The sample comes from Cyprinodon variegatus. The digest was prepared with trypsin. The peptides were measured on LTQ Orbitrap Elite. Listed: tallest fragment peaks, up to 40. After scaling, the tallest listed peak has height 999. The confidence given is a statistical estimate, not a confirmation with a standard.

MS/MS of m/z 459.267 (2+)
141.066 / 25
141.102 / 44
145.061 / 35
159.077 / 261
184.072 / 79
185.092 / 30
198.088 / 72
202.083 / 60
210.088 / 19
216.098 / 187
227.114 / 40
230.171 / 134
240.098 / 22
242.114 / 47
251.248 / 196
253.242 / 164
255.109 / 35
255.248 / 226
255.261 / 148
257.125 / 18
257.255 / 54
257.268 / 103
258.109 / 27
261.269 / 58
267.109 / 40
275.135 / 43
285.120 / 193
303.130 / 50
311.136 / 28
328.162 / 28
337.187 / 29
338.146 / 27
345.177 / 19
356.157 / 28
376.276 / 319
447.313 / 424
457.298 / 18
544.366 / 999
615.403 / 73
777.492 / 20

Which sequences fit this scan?
TGGSAPAK[TMT6plex]
How sure: firm
Next best: none found

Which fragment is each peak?
544.37	y3
447.31	y2
376.28	y1
159.08	b2
285.12	b4-H2O
216.10	b3
230.17	intact tag
184.07	internal GGS-H2O
615.40	y4
198.09	b3-H2O
202.08	internal GGS
303.13	b4
275.14	a4
145.06	internal GS
356.16	b5-H2O
141.07	b2-H2O

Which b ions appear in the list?
b2, b3 and b4.